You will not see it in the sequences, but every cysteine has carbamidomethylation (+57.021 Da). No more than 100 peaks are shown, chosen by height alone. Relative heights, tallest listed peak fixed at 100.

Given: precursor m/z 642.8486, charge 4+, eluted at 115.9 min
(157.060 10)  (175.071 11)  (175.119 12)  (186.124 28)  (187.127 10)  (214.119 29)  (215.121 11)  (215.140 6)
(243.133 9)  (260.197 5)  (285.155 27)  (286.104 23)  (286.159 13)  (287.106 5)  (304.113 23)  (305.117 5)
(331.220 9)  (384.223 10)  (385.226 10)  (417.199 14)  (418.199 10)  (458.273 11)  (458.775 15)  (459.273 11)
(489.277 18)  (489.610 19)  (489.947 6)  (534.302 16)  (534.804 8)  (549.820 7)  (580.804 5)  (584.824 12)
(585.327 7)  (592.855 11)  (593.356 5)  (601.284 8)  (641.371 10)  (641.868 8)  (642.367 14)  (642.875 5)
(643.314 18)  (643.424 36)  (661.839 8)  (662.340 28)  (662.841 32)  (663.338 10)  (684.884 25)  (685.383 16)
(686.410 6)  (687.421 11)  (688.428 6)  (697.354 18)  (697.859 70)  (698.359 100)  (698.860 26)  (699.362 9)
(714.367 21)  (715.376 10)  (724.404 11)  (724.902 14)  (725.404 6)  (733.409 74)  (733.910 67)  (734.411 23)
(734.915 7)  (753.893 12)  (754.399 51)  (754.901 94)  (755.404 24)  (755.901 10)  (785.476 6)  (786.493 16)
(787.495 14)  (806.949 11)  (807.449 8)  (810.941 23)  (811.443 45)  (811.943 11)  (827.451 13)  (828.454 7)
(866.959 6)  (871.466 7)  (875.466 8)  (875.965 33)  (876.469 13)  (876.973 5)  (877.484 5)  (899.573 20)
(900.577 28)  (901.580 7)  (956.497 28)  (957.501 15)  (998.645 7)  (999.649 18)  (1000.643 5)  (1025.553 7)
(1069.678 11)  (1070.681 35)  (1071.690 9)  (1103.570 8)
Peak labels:
175.119	y(1) +R
331.220	y(2) +R
534.302	y(9)^2+
584.824	y(10)^2+ +T
684.884	y(12)^2+ +SL
733.409	y(13)^2+ +P
489.277	y(13)^3+
806.949	y(14)^2+ +F
871.466	y(15)^2+ +E
601.284	b(5)
714.367	b(6) +L
827.451	b(7) +L
956.497	b(8) +E
1103.570	b(9) +F
243.133	y(4)-H2O^2+
724.404	y(13)-H2O^2+
724.902	y(13)-NH3^2+
489.610	y(13)^3+ isotope
489.947	y(13)^3+ 2nd isotope
534.804	y(9)^2+ isotope
585.327	y(10)^2+ isotope
685.383	y(12)^2+ isotope
715.376	b(6) isotope
725.404	y(13)-NH3^2+ isotope
733.910	y(13)^2+ isotope
734.411	y(13)^2+ 2nd isotope
734.915	y(13)^2+ 3rd isotope
807.449	y(14)^2+ isotope
828.454	b(7) isotope
957.501	b(8) isotope
Leading candidate: KEDEVLLEFPSLTPEKPLGDRR
Estimated probability: 99%
PTMs: none; Molecular formula: C114H186N30O37; Mass error: +2.2 ppm; Intensity explained: 28%; Backbone bonds with an ion: 10 of 21; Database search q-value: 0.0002; Observed mass: 2567.365 Da; Order taken from the database: K1-V5, S11-L12, P14-D20

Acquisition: The sample was sourced from Aquifex aeolicus. Sample conditions: strain: VF5; material: cells; medium: SME mineral medium with H2/CO2 and thiosulfate; time: late exponential phase; extract: soluble fraction. The proteins had been digested by trypsin. Fragmentation was carried out by HCD, with Q Exactive as the instrument.